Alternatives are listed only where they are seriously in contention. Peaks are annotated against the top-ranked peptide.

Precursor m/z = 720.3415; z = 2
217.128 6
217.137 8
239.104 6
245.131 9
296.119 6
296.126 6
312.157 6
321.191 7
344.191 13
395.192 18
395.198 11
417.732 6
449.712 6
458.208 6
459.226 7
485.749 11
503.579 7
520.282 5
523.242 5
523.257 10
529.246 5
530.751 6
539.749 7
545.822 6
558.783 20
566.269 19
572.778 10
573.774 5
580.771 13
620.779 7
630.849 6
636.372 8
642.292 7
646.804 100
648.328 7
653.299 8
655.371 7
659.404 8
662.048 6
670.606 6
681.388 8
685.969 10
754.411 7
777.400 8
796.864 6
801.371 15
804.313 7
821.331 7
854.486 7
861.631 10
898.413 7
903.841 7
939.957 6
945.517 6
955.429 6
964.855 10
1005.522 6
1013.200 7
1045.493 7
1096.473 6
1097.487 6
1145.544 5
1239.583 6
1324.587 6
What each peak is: {"239.104": "y2", "296.126": "y3", "395.192": "y4", "636.372": "y6", "1096.473": "y10", "646.804": "y12²⁺", "245.131": "b2", "344.191": "b3", "459.226": "b4", "804.313": "b7", "1045.493": "b9", "523.242": "b9²⁺", "572.778": "b10²⁺", "217.137": "a2", "312.157": "internal PVD"}
Peptide call: FPVDDDDKIVGGY (secure, 99%)
Molecular formula: C65H94N14O23 | Error: +4.7 ppm | Cleavages seen: 8 of 12 | Measured neutral mass: 1438.668 Da | Order not shown by the fragments: K8-I9, G12-Y13

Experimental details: Organism of origin: Mus musculus. The sample: material: pancreas; extract: endogenous peptide extract. Data were acquired on peptides that had not been treated with a protease. Data were collected on timsTOF HT.